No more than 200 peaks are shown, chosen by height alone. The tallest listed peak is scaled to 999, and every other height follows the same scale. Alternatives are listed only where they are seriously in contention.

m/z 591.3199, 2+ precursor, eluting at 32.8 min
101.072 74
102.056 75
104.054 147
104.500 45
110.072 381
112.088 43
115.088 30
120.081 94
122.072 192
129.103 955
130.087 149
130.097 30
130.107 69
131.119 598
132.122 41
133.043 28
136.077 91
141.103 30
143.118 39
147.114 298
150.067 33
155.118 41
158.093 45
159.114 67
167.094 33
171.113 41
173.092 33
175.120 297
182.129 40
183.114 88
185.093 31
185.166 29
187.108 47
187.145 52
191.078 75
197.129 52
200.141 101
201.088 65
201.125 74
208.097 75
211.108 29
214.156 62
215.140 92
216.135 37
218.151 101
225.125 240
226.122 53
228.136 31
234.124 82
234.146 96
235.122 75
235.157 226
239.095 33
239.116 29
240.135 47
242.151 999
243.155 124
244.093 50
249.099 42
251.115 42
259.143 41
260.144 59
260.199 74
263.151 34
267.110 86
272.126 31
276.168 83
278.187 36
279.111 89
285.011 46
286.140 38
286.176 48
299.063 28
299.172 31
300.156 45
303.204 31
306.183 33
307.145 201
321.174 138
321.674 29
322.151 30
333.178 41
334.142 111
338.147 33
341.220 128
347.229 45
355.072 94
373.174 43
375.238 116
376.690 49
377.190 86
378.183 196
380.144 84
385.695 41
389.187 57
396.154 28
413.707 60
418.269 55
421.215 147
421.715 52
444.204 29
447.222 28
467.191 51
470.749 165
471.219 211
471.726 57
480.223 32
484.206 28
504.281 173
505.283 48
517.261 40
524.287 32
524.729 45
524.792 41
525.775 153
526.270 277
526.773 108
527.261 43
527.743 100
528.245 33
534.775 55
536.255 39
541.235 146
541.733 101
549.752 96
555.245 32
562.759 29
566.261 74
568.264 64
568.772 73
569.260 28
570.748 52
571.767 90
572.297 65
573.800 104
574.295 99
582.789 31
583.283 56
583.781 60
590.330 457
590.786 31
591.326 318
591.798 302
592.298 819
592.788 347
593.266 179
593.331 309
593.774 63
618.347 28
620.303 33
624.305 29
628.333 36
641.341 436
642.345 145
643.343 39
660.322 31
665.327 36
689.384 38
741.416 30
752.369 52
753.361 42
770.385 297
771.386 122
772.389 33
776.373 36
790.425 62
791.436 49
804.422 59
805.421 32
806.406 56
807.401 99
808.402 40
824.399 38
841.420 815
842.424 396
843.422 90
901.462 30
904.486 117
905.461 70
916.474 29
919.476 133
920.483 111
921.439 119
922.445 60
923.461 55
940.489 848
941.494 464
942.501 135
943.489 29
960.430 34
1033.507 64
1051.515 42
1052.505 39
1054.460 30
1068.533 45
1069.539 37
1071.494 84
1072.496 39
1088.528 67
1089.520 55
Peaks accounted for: 101.072 -> imm(Q), 102.056 -> imm(E), 110.072 -> imm(H), 112.088 -> imm(R-NH3), 143.118 -> int. VA-CO, 158.093 -> y1-NH3, 171.113 -> int. VA, 173.092 -> int. AE-CO, 175.120 -> y1, 183.114 -> int. VT-H2O, 200.141 -> int. QV-CO, 201.088 -> int. AE, 201.125 -> int. VT, 214.156 -> a2, 225.125 -> b2-NH3, 228.136 -> int. QV, 239.116 -> int. EH-CO, 242.151 -> b2, 243.155 -> b2 isotope, 249.099 -> int. EH-H2O, 259.143 -> y2-NH3, 267.110 -> int. EH, 276.168 -> y2, 299.172 -> int. QVA, 300.156 -> int. VAE, 321.174 -> y5²⁺, 321.674 -> y5²⁺ isotope, 338.147 -> int. AEH, 341.220 -> b3, 375.238 -> y3, 376.690 -> y6-H2O²⁺, 385.695 -> y6²⁺, 396.154 -> int. EHE, 421.215 -> y7²⁺, 421.715 -> y7²⁺ isotope, 467.191 -> int. AEHE, 470.749 -> y8²⁺, 504.281 -> y4, 505.283 -> y4 isotope, 525.775 -> y9-H2O²⁺, 526.270 -> y9-NH3²⁺, 526.773 -> y9-NH3²⁺ isotope, 534.775 -> y9²⁺, 641.341 -> y5, 642.345 -> y5 isotope, 643.343 -> y5 2nd isotope, 752.369 -> y6-H2O, 753.361 -> y6-NH3, 770.385 -> y6, 771.386 -> y6 isotope, 772.389 -> y6 2nd isotope, 807.401 -> b7, 808.402 -> b7 isotope, 824.399 -> y7-NH3, 841.420 -> y7, 842.424 -> y7 isotope, 843.422 -> y7 2nd isotope, 923.461 -> y8-NH3, 940.489 -> y8, 941.494 -> y8 isotope, 942.501 -> y8 2nd isotope, 1051.515 -> y9-NH3
Proposed peptide: LQVAEHEVTR
Match confidence: 0.99
Calculated monoisotopic mass: 1180.6200 Da | Backbone bonds with an ion: 9 of 9 | Protein: 37S ribosomal protein MRP2, mitochondrial (MRP2, Q5AJZ7) | Protein's organism: Candida albicans | Neutral mass: 1180.625 Da

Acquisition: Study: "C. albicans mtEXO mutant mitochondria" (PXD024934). Source organism: Candida albicans. Peptides were produced with trypsin as the protease. MS instrument: LTQ Orbitrap Elite | fragmentation: HCD.